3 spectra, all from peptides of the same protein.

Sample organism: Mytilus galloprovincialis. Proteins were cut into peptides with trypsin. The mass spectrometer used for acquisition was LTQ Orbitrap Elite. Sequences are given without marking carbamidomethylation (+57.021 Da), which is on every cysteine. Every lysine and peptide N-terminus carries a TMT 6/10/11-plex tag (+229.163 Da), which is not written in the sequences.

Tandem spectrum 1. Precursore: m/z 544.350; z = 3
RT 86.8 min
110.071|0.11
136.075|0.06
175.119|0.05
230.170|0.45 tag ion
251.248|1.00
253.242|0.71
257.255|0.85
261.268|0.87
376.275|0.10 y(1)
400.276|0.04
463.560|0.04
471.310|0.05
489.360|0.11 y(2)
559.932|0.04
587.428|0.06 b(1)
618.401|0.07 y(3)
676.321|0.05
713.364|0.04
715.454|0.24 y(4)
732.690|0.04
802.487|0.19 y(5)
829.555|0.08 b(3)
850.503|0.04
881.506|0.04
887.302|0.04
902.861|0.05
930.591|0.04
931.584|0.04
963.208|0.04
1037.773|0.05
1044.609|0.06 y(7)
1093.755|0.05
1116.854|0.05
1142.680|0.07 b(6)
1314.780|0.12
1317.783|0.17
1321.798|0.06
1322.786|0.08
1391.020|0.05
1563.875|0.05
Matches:
1) KIESPELK, probability 99%

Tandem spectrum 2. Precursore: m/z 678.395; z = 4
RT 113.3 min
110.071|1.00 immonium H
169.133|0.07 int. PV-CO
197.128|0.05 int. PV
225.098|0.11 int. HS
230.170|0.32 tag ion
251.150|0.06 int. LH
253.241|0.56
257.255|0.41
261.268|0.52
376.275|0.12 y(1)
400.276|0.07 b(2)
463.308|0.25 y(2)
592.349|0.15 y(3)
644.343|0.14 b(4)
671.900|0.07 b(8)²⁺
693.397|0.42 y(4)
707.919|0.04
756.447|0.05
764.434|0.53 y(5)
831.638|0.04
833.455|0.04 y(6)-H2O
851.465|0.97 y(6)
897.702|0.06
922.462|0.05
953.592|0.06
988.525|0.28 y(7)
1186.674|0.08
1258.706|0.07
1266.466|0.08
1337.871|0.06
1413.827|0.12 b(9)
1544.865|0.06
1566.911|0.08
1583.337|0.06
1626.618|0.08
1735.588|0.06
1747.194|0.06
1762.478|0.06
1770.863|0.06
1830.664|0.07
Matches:
1) VAEDKIVEAPVLHSATESK, probability 99%

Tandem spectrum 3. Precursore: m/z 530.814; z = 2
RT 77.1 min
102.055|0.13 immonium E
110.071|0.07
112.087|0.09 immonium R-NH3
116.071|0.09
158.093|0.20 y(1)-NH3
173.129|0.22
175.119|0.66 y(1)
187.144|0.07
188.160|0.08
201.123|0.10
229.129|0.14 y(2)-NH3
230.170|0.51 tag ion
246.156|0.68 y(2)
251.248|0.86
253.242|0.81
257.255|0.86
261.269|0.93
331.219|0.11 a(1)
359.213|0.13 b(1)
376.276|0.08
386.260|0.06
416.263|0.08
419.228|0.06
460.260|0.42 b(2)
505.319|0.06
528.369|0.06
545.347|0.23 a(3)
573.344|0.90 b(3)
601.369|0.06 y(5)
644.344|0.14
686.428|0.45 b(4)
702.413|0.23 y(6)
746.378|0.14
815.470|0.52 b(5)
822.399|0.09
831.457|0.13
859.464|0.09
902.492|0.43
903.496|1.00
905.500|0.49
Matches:
1) ETLIEAR, probability 99%

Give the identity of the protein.
Poly [ADP-ribose] polymerase (MGAL_10B032600, A0A8B6CYA7).